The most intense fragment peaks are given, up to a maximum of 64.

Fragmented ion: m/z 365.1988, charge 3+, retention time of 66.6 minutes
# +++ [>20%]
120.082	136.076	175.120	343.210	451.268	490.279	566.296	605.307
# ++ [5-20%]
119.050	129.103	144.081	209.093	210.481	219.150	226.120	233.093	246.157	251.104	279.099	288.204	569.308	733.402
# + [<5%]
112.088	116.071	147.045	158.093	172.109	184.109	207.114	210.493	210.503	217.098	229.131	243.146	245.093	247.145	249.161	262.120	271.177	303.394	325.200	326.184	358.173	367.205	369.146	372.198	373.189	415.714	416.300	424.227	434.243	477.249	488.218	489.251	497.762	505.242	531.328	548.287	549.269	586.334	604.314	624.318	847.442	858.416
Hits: {"VFNKDFPAR": "near certain"}
Calculated mass: 1092.5716 Da | Mass error: +2.7 ppm | Matched intensity: 37% | Backbone bonds with an ion: 8 of 8 | Protein's organism: Drosophila melanogaster | Order not fixed by the main ion series: none
Assignments: imm F 120.082 | y4+ 490.279 | y1+ 175.120 | y5+ 605.307 | y3+ 343.210 | y6+ 733.402 | a2+ 219.150 | y2+ 246.157 | y3-NH3+ 326.184 | FNKD internal 505.242 | y7++ 424.227 | y1-NH3+ 158.093 | NKD internal 358.173 | b2+ 247.145 | y6++ 367.205 | y3++ 172.109 | y7+ 847.442 | y8-NH3++ 489.251 | y8++ 497.762 | b5+ 604.314 | imm R-NH3 112.088 | b7-H2O++ 415.714 | y3-H2O+ 325.200

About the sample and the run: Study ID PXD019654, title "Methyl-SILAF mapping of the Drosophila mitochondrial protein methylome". Organism: Drosophila melanogaster. Enzyme: trypsin. Peptide fragmentation: HCD.